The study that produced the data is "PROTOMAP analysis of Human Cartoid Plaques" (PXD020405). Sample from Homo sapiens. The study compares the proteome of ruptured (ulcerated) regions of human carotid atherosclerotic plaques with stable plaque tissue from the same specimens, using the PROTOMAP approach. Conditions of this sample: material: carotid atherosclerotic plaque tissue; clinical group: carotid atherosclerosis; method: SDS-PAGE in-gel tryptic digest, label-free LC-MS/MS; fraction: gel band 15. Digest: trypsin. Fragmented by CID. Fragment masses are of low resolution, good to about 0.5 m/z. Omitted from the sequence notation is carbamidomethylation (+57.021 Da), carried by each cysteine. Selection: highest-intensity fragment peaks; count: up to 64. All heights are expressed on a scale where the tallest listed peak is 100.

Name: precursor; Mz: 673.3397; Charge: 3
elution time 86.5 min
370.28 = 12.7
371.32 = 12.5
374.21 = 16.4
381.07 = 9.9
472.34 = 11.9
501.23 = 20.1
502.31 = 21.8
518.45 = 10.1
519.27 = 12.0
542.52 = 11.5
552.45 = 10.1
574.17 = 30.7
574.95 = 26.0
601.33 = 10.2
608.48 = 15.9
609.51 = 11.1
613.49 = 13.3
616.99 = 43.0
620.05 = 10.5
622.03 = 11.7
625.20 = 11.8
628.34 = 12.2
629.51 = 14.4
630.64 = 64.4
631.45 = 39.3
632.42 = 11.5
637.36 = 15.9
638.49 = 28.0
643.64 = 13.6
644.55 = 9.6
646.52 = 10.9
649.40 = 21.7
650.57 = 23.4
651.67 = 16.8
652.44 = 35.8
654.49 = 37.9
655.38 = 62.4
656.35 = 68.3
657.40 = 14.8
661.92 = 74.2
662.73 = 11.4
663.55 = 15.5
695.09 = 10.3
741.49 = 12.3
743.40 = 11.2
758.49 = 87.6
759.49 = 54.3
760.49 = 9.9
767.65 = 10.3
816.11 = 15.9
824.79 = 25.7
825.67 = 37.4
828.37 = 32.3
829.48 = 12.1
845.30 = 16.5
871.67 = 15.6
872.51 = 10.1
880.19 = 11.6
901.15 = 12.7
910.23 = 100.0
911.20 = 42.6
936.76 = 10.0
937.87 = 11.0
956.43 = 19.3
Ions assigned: y6 = 758.49, y10^2 = 638.49, y12^2 = 767.65, y14^2 = 910.23, b6 = 743.40, b11^2 = 695.09, b14^2 = 880.19, b15^2 = 936.76, b3 or y3-H2O = 370.28, b9^2 or y9^2 = 574.17, y5 or b10^2 = 630.64, b13^2 or y13-H2O^2 = 816.11
Candidate: AQK(+42.01)DEEKM(+15.99)EIQEIQLK, fairly confident
PTMs: acetylation on K3 and oxidation on M8; Molecular formula: C85H144N22O32S; Theoretical neutral mass: 2017.0038 Da; Error: -3.2 ppm; Matched intensity: 26%; Bond coverage: 7 of 15; Observed mass: 2016.997 Da